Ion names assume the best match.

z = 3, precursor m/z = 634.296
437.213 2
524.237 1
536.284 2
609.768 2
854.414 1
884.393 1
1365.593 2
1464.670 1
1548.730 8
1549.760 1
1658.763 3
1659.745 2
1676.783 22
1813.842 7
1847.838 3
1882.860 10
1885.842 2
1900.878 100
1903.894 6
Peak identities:
437.213	y3
536.284	y4
854.414	y7
1548.730	y12
1676.783	y13
1813.842	y14
884.393	b7
524.237	b8 2+
609.768	b10 2+
1365.593	b11
1464.670	b12
1658.763	y13-H2O
1659.745	y13-NH3
1900.878	precursor
Suggested sequence: SHQYRPDYGNFVFDR, probability 99%
Molecular formula: C86H117N25O25 | Theoretical neutral mass: 1899.8652 Da | Matched intensity: 88% | Bonds covered: 8 of 14 | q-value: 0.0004 | Source protein: Cyanophage baseplate Pam3 plug gp18 domain-containing protein (A0A6M4B9Y7)

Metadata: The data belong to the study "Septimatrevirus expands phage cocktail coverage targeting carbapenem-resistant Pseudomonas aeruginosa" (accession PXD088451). Digestion protease: trypsin. Analysis was carried out on timsTOF HT.